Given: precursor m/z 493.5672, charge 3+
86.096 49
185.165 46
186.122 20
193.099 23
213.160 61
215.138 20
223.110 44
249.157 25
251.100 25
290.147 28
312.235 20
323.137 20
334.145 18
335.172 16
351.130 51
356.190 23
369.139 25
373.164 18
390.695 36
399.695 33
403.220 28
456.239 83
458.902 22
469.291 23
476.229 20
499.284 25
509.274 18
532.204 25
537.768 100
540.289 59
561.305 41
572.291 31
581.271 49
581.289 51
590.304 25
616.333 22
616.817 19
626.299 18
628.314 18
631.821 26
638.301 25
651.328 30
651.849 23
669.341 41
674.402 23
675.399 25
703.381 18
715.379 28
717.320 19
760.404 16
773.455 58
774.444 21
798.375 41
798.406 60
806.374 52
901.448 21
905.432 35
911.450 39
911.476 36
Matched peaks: {"86.096": "imm L/I", "290.147": "y2", "335.172": "y5^2", "390.695": "y6-18^2", "399.695": "y6^2", "456.239": "y7^2", "537.768": "y8^2", "540.289": "y4", "572.291": "y9-18^2", "581.289": "y9^2", "631.821": "y10^2", "651.328": "y5-18", "669.341": "y5", "798.375": "y6", "911.450": "y7"}
Peptide candidates:
1) ESTSYIEEHIDR (99%)
Molecular formula: C62H95N17O25
Calculated monoisotopic mass: 1477.6685 Da
Precursor error: +7.6 ppm
From protein: Vacuolar protein sorting-associated protein 33B (VPS33B, Q9H267)
Residues: 378-389
Taxon: Homo sapiens
Residues the ladder does not order: E1-S2, H9-I10, D11-R12

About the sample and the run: Species of origin: Homo sapiens. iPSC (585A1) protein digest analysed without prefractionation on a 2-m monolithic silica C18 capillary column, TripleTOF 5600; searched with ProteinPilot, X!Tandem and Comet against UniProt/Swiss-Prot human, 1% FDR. Recorded for this sample: strain: 585A1 induced pluripotent stem cell line; material: cells. Protease: trypsin. Note that the instrument was TripleTOF 5600.